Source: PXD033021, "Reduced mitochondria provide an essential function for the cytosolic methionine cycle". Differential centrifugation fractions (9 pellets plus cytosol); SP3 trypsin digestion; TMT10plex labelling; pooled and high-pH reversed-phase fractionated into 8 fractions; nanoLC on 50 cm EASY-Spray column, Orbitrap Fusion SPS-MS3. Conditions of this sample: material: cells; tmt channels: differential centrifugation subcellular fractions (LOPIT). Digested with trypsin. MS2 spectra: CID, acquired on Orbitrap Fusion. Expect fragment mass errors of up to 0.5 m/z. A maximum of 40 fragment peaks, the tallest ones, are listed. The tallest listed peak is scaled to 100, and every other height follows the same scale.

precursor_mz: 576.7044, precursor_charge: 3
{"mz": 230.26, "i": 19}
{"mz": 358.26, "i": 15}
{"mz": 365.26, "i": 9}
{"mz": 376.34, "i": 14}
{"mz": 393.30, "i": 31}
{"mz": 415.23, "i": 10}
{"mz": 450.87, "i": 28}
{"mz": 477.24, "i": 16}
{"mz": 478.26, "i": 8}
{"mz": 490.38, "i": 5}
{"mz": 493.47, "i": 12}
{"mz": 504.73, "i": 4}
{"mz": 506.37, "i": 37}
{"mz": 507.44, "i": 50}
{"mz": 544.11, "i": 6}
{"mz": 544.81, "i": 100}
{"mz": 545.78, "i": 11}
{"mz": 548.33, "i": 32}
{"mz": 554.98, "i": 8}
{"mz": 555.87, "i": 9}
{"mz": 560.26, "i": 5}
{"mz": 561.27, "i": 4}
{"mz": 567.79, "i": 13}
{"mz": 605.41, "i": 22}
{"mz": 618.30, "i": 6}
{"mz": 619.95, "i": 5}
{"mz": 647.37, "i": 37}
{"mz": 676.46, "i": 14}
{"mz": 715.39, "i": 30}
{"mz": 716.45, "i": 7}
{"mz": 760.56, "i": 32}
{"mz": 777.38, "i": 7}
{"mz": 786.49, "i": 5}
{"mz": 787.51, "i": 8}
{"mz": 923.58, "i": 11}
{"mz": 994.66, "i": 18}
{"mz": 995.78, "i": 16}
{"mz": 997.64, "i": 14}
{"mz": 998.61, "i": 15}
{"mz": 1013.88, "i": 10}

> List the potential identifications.
(tmt)-K(tmt)LEALPGANK(tmt)
ID confidence: 0.99

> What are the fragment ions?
{"358.26": "y5++ or y1-H2O", "376.34": "y1", "415.23": "y6++ or b3++", "490.38": "y2", "507.44": "b5++", "555.87": "b6++", "618.30": "y4", "619.95": "b8++", "715.39": "y5", "716.45": "y5 isotope", "1013.88": "b5"}

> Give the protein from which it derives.
FYR N-terminal domain-containing protein (PAPYR_10610, A0ABQ8U5L4), residues 258 to 267.

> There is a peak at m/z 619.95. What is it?
That's b8++ at m/z 619.95, in other words the first 8 residues (KLEALPGA), charge 2+.

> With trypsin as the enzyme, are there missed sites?
1 left uncut: after K1.